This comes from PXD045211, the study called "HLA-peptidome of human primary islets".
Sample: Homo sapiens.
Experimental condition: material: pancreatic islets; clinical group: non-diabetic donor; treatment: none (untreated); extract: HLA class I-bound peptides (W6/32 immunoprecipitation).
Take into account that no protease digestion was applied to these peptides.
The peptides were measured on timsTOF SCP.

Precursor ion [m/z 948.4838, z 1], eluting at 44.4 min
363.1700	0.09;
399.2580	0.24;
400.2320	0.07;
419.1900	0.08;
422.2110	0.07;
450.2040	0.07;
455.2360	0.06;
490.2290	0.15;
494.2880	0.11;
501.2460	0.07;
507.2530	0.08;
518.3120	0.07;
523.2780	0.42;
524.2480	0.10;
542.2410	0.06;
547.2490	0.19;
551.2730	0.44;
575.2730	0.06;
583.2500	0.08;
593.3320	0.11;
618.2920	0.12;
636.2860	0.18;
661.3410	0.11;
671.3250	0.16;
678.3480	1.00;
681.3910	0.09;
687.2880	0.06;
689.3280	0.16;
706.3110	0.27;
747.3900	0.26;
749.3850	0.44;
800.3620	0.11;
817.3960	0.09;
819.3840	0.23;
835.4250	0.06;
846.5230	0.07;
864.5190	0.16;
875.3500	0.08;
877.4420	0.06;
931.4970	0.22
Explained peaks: 678.3480 [y6]; 749.3850 [y7]; 877.4420 [y8]; 689.3280 [b7]; 817.3960 [b8]; 524.2480 [b6-18]; 671.3250 [b7-18]; 800.3620 [b8-17]; 661.3410 [a7]; 363.1700 [internal SFQ]; 419.1900 [internal PSSF]; 450.2040 [internal SSFQ]; 547.2490 [internal PSSFQ]
Possible peptides: {"AQAPSSFQL": "fairly confident", "AQLNDFLQ": "doubtful"}
Another sequence also explains some of the peaks.
PTMs: none
Share of listed intensity explained: 41%
Backbone bonds with an ion: 5 of 8
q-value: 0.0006
Order taken from the database: P4-F7